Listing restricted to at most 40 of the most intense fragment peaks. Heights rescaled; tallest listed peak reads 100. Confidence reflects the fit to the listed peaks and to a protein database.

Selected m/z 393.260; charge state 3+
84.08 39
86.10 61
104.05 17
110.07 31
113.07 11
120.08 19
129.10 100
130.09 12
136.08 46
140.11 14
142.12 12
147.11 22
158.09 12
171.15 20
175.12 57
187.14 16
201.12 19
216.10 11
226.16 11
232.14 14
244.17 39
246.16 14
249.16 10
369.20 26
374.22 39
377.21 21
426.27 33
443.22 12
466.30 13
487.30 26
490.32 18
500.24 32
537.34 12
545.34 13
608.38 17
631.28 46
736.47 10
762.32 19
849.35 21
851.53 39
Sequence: VVKPK[+56.0262]K[+56.0262]AAPK
Confidence: speculative
Peaks accounted for:
  84.08 K-NH3 immonium
  129.10 y1-H2O
  130.09 y1-NH3
  147.11 y1
  171.15 a2
  226.16 y2-H2O
  244.17 y2
  426.27 y7^2
  490.32 y8^2
  851.53 y7

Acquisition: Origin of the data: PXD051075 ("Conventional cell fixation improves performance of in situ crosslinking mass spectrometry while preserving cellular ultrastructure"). Species listed for the study: Escherichia coli and Homo sapiens. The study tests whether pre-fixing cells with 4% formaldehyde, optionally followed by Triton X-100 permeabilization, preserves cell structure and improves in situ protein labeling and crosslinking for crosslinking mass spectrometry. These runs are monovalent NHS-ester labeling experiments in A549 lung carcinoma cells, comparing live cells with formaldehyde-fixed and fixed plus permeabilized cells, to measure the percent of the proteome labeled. Protease for the digest: trypsin. Spectra were acquired by HCD fragmentation; the instrument was Orbitrap Eclipse.